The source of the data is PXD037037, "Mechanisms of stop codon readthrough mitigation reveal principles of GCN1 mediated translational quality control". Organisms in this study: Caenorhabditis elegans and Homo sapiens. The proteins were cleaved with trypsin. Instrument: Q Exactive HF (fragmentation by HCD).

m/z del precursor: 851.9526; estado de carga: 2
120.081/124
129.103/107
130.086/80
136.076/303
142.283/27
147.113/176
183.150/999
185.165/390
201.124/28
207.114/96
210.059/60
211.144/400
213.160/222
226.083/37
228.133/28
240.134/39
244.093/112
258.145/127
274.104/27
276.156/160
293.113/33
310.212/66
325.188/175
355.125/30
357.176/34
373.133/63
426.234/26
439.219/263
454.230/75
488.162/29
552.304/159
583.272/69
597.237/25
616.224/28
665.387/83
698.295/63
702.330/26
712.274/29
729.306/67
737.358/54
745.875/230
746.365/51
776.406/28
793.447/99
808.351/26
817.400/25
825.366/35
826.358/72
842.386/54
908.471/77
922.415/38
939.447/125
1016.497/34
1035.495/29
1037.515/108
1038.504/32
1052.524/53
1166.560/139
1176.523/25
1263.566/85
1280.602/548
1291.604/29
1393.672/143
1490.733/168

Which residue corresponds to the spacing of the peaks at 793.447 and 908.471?
Gap of 115.024 observed, consistent with residue mass 115.027 for aspartate (D).

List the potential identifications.
  VLPINEEDQLLYEK [99%]

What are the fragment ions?
147.113 is y(1) +K; 276.156 is y(2) +E; 439.219 is y(3) +Y; 552.304 is y(4) +L; 665.387 is y(5) +L; 793.447 is y(6) +Q; 908.471 is y(7) +D; 1037.515 is y(8) +E; 1166.560 is y(9) +E; 1280.602 is y(10) +N; 1393.672 is y(11) +I; 1490.733 is y(12) +P; 745.875 is y(12)(2+); 213.160 is b(2) +VL; 310.212 is b(3) +P; 1038.504 is b(9); 129.103 is y(1)-H2O; 130.086 is y(1)-NH3; 258.145 is y(2)-H2O; 1263.566 is y(10)-NH3; 737.358 is y(12)-NH3(2+); 185.165 is a(2); 183.150 is internal LP-CO; 211.144 is internal LP; 226.083 is internal NE-H2O; 228.133 is internal IN; 244.093 is internal NE; 293.113 is internal YE; 325.188 is internal PIN; 355.125 is internal NEE-H2O; 357.176 is internal INE; 373.133 is internal NEE; 454.230 is internal PINE; 488.162 is internal NEED; 583.272 is internal PINEE; 698.295 is internal PINEED; 136.076 is immonium Y

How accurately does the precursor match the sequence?
Expected m/z 851.9485; deviation +4.8 ppm.

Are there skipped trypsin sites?
No missed sites.